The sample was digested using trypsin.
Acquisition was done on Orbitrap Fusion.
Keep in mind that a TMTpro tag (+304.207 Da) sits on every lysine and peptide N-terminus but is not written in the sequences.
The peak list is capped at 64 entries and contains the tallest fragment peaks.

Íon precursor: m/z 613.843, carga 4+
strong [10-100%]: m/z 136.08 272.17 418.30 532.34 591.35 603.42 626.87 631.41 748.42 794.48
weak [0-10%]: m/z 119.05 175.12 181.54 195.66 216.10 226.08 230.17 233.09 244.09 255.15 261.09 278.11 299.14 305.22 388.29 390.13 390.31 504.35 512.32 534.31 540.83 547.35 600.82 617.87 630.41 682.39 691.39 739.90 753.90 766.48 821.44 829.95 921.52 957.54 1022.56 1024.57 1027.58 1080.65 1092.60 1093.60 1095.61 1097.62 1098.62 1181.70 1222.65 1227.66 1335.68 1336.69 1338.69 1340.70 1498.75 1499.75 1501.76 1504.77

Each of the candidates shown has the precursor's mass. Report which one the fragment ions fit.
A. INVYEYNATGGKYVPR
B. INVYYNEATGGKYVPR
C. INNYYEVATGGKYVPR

It is B, INVYYNEATGGKYVPR. b and y ion matches: 14 for A, 17 for B and 11 for C.

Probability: 99%
Labelled peaks: Y immonium 136.08 | y1 175.12 | int TGG 216.10 | int NE-H2O 226.08 | int NE 244.09 | y2-NH3 255.15 | y2 272.17 | int YN 278.11 | cleaved tag 305.22 | a1 390.31 | b1 418.30 | a2 504.35 | y6^2+ 512.32 | b2 532.34 | y4 534.31 | y7^2+ 540.83 | int GGK 547.35 | y8^2+ 591.35 | a3 603.42 | y9-H2O^2+ 617.87 | y9^2+ 626.87 | b3 631.41 | y10-H2O^2+ 682.39 | y10^2+ 691.39 | y11-NH3^2+ 739.90 | y11^2+ 748.42 | a4 766.48 | b4 794.48 | y12-NH3^2+ 821.44 | y12^2+ 829.95 | b5 957.54 | y7 1080.65 | y8 1181.70